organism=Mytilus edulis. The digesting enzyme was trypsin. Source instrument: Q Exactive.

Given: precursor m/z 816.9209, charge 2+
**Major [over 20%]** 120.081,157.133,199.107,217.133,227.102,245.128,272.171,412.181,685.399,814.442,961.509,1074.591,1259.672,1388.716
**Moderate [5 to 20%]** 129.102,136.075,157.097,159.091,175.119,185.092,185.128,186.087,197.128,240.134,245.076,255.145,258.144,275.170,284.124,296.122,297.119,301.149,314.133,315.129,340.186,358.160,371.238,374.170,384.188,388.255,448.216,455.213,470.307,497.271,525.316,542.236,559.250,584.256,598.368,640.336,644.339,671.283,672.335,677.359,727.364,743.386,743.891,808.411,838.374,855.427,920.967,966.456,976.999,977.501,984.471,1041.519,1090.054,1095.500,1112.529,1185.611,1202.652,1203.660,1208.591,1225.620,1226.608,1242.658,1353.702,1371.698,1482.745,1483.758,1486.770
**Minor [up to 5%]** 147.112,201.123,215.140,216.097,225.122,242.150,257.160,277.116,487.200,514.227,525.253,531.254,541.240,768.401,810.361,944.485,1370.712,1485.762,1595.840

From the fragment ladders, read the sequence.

For the precursor at m/z 816.9209 in charge state 2+, the neutral mass is 1631.827 Da.

y series | from C-terminus | start H2O + H+ (19.018):
y1 175.119: +156.101 = R
y2 272.171: +97.052 = P
y3 371.238: +99.067 = V
y4 470.307: +99.069 = V
y5 598.368: +128.061 = Q
y6 685.399: +87.031 = S
y7 814.442: +129.043 = E
y8 961.509: +147.067 = F
y9 1074.591: +113.082 = L/I
y10 1202.652: +128.061 = Q
y11 1259.672: +57.020 = G
y12 1388.716: +129.044 = E
y13 1485.762: +97.046 = P
Last y ion to whole peptide (MH+): 147.07 = F

b series, N-terminal residue first, counted from a proton (1.007):
b2 245.128: +244.121 = a gap (could be F + P, or L/I + M, in either order)
b3 374.170: +129.042 = E
b5 559.250: +185.080 = a gap (could be A + N, or G + Q, in either order)
b6 672.335: +113.085 = L/I

Sequence matched: FPEGQIFESQVVPR (theoretical mass 1631.831 Da). The steps do not tell L from I, so the letters chosen there are not shown by the ladders.

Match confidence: 0.99
Marked peaks: 961.51 = y8, 1259.67 = y11, 1074.59 = y9, 227.10 = internal PE, 814.44 = y7, 1388.72 = y12, 685.40 = y6, 272.17 = y2, 412.18 = internal PEGQ, 199.11 = internal PE-CO, 120.08 = F immonium, 245.13 = b2, 217.13 = a2, 284.12 = internal PEG, 743.89 = y13^2 isotope, 559.25 = b5, 1203.66 = y10 isotope, 175.12 = y1, 1202.65 = y10, 374.17 = b3, 371.24 = y3, 644.34 = a6, 743.39 = y13^2, 186.09 = internal GQ, 255.15 = y2-NH3, 672.34 = b6, 297.12 = internal EGQ-H2O, 1371.70 = y12-NH3, 598.37 = y5, 197.13 = internal VP, 315.13 = internal EGQ, 470.31 = y4, 808.41 = precursor-NH3^2, 1485.76 = y13, 944.49 = y8-NH3, 242.15 = internal QI, 216.10 = internal SQ, 531.25 = a5, 1370.71 = y12-H2O, 541.24 = b5-H2O, 277.12 = internal FE